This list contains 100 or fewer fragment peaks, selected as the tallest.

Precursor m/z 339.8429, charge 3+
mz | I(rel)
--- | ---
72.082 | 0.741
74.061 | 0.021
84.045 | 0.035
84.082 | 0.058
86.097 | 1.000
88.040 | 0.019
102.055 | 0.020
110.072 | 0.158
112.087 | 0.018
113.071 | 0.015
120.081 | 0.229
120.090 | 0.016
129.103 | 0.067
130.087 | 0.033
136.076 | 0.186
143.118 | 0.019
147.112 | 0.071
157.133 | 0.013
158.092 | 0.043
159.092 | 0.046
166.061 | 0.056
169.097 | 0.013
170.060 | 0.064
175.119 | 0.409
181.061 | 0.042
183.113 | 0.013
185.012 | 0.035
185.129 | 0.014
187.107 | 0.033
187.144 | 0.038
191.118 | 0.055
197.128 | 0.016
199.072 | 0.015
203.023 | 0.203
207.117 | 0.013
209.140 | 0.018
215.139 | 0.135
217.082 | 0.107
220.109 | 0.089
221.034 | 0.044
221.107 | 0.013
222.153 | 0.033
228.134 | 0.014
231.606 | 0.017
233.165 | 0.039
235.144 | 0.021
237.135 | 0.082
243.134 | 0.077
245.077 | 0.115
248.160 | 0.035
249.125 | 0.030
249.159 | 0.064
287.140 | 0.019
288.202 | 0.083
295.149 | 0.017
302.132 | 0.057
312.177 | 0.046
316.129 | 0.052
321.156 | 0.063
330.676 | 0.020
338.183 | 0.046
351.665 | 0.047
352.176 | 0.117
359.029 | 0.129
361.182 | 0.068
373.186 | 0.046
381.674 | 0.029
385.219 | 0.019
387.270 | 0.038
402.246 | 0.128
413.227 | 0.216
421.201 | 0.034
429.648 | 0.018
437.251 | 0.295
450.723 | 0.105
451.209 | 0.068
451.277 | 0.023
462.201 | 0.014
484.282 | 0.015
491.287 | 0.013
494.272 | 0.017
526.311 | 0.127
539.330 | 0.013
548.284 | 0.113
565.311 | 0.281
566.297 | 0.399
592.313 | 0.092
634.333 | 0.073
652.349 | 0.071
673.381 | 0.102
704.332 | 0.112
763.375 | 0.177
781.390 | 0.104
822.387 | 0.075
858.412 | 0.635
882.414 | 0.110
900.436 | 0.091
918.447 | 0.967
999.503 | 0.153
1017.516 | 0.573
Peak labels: y1 +R (175.119), y2 +I (288.202), y3 +V (387.270), y6 +E[Cation:Ca]LN (781.390), y7 +H (918.447), b2 +VH (237.135), b5(2+) +E[Cation:Ca]LN (316.129), y1-NH3 (158.092), y4-NH3 (484.282), y6-H2O (763.375), y7-H2O (900.436), y7-H2O(2+) (450.723), y7-NH3(2+) (451.209), a2 (209.140), p (1017.516), V immonium (72.082), L/I immonium (86.097), H immonium (110.072), R-NH3 immonium (112.087)
Candidates:
1) VHELNVIR with a calcium ion in place of two protons (+37.947 Da); the site is not settled - 90%
Source protein: Biotin carboxylase (SMACR_09567, A0A8S8ZG96) | Protein positions: 914-921 | Taxon: Sordaria macrospora | Precursor neutral mass: 1016.507 Da

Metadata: The sample is from Sordaria macrospora. Sample details: material: mycelium; medium: Sordaria Westergaard's medium with 50 nM biotin and 40 mg/L arginine; time: 4 days growth; treatment: biotin boost 10 µM, 30 min; extract: biotin affinity purification (Strep-Tactin). Peptides were generated by digestion with trypsin. MS instrument: Q Exactive HF. Fragment peaks have been charge-reduced to 1+ wherever their charge could be determined.